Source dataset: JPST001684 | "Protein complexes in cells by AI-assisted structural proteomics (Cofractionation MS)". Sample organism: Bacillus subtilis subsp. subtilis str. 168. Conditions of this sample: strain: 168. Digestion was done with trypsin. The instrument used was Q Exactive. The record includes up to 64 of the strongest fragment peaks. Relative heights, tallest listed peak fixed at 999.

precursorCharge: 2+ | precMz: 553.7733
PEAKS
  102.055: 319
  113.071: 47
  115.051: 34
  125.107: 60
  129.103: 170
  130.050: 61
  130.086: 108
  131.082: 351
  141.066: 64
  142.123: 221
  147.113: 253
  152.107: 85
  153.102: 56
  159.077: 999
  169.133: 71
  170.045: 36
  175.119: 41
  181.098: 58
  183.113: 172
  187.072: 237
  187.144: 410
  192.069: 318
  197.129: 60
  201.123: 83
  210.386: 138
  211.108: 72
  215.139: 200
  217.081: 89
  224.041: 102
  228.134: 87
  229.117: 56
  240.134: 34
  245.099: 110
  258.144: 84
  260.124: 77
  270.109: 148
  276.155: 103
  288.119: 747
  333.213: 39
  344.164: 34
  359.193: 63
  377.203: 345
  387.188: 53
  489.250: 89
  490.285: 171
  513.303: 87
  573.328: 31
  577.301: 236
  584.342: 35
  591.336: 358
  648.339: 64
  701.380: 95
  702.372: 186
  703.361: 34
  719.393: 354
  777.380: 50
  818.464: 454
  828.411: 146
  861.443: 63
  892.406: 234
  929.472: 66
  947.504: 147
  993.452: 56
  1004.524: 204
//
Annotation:
mz,ion
147.113,y_1+
333.213,y_3+
577.301,y_5+
648.339,y_6+
777.380,y_7+
892.406,y_8+
993.452,y_9+
215.139,b_2+
129.103,y_1-H2O+
130.086,y_1-NH3+
513.303,y_5-CH4SO+
584.342,y_6-CH4SO+
828.411,y_8-CH4SO+
197.129,b_2-H2O+
187.144,a_2+
102.055,imm. E
Sequence: LTDEAPM(+15.99)VSK (99%)
Formula: C46H79N11O18S
Monoisotopic mass: 1105.5325 Da
Precursor error: -0.4 ppm
Share of listed intensity explained: 25%
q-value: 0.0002
Stretches of unproven order: P6-M7, V8-S9